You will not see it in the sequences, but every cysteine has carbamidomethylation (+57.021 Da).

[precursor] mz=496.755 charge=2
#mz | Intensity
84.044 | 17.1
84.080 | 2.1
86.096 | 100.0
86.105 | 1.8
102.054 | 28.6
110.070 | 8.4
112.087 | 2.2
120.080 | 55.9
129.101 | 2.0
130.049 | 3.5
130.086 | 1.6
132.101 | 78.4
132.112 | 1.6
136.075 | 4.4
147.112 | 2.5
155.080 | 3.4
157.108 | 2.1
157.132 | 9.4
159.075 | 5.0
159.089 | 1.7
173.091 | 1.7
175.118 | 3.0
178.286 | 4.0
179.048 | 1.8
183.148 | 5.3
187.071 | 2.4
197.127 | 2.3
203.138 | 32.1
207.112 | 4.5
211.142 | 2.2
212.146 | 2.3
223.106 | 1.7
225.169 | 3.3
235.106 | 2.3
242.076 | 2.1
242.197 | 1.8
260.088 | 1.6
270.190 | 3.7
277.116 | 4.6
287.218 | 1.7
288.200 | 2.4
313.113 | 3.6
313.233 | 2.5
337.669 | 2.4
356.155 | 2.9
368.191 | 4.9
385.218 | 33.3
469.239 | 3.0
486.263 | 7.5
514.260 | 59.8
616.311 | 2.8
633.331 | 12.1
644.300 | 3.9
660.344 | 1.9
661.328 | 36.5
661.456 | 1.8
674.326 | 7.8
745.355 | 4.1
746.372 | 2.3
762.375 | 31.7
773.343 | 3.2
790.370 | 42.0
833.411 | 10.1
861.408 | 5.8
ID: RIDEFEAL (99%)
Mods: none; Elemental formula: C44H69N11O15; Termini: one end was not made by the enzyme; Residues the ladder does not order: R1-I2
Fragment annotation:
y1 132.101
y2 203.138
b2 270.190
b3 385.218
b4 514.260
b5 661.328
b6 790.370
b7 861.408
b3-NH3 368.191
b5-NH3 644.300
b6-NH3 773.343
a2 242.197
a4 486.263
a5 633.331
a6 762.375
a7 833.411
internal-EF 277.116
imm. E-H2O 84.044
imm. L/I 86.096
imm. E 102.054
imm. R-NH3 112.087
imm. F 120.080

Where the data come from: Taxonomy: Homo sapiens. Experimental condition: material: conditioned medium; strain: leader subpopulation. Protease: trypsin. The instrument in this experiment was Thermo Orbitrap Fusion Lumos Tribrid; ions were fragmented by HCD.